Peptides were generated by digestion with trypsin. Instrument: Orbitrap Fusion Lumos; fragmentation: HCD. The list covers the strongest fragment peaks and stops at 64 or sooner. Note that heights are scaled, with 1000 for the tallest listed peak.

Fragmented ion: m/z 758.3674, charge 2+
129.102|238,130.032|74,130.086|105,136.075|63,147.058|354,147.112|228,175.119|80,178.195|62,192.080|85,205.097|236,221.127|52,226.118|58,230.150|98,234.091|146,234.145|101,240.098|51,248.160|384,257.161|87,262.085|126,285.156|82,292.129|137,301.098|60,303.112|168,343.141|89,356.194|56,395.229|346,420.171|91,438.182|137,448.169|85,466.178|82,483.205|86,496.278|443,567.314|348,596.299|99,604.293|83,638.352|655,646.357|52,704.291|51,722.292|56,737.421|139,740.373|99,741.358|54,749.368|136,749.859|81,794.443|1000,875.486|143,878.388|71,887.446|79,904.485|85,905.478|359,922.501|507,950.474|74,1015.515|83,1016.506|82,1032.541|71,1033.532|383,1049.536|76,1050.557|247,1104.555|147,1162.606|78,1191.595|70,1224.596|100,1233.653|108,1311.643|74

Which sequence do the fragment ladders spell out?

In neutral form, the 2+ precursor at m/z 758.3674 has a mass of 1514.720 Da.

The y series goes from the C-terminus, and its starting value is water plus a proton (19.018):
y1 147.112: +128.094 = K
y2 248.160: +101.048 = T
y3 395.229: +147.069 = F
y4 496.278: +101.049 = T
y5 567.314: +71.036 = A
y6 638.352: +71.038 = A
y7 737.421: +99.069 = V
y8 794.443: +57.022 = G
y9 922.501: +128.058 = Q
y10 1050.557: +128.056 = Q
y 1224.596: +174.039 = an unresolved gap
y 1311.643: +87.047 = S
Delta (MH+ - last y): 204.08 = a gap consistent with F + G

b ladder (N-terminus first), start = proton (1.007):
b2 205.097: +204.090 = a gap consistent with F + G
b3 292.129: +87.032 = S
b 466.178: +174.049 = maybe S + S
b 722.292: +256.114 = maybe Q + Q
b 878.388: +156.096 = a gap consistent with R, or G + V

Sequence with mass gaps: [204.090]S[174.049]QQGVAATFTK.

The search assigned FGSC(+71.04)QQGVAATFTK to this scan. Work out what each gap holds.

204.090 = FG (calculated 204.090)
174.049 = C(+71.04) (calculated 174.046)
The whole peptide comes to 1514.719 Da, against 1514.720 measured.

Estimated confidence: 90%
Fragment annotation: 147.112 is y1, 248.160 is y2, 395.229 is y3, 496.278 is y4, 567.314 is y5, 638.352 is y6, 737.421 is y7, 794.443 is y8, 922.501 is y9, 1050.557 is y10, 1224.596 is y11, 1311.643 is y12, 205.097 is b2, 292.129 is b3, 466.178 is b4, 722.292 is b6, 878.388 is b8, 129.102 is y1-H2O, 130.086 is y1-NH3, 230.150 is y2-H2O, 904.485 is y9-H2O, 905.478 is y9-NH3, 1032.541 is y10-H2O, 1033.532 is y10-NH3, 604.293 is y11-NH3(2+), 448.169 is b4-H2O, 438.182 is a4, 749.368 is precursor-H2O(2+), 749.859 is precursor-NH3(2+), 234.091 is internal SC(+71.04)-CO, 262.085 is internal SC(+71.04), 285.156 is internal QGV, 303.112 is internal C(+71.04)Q, 356.194 is internal QGVA